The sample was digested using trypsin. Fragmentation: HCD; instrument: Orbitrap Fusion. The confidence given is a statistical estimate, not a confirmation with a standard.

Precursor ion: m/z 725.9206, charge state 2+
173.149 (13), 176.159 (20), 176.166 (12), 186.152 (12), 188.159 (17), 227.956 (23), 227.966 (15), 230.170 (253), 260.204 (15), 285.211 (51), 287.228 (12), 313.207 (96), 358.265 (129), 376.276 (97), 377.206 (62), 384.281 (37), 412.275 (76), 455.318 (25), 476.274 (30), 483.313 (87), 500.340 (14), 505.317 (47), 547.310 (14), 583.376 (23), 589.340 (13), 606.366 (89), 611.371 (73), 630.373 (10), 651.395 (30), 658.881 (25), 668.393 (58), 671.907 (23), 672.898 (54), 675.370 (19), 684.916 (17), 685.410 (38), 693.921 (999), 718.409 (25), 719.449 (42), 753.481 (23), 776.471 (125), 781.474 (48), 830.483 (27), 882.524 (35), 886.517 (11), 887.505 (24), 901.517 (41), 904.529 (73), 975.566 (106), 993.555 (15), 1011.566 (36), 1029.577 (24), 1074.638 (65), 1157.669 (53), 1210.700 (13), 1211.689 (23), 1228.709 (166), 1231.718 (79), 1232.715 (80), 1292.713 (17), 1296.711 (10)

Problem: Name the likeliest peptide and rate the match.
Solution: (tmt)-M(ox)VAQGLTEK(tmt) (0.99)

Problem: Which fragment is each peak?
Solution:
* 376.28 = y1
* 505.32 = y2
* 606.37 = y3
* 719.45 = y4
* 776.47 = y5
* 904.53 = y6
* 975.57 = y7
* 1074.64 = y8
* 377.21 = b1
* 476.27 = b2
* 547.31 = b3
* 675.37 = b4
* 358.27 = y1-H2O
* 589.34 = y3-NH3
* 886.52 = y6-H2O
* 887.51 = y6-NH3
* 412.28 = b2-CH4SO
* 483.31 = b3-CH4SO
* 611.37 = b4-CH4SO
* 668.39 = b5-CH4SO
* 781.47 = b6-CH4SO
* 882.52 = b7-CH4SO
* 1011.57 = b8-CH4SO
* 693.92 = p-CH4SO^2
* 230.17 = tag ion

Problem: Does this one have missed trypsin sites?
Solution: None.

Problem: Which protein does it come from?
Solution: ATP-binding cassette sub-family F member 2 (Dmel\CG9281, Q9VXR5), residues 356 to 364; number of other genes with the same peptide: 1.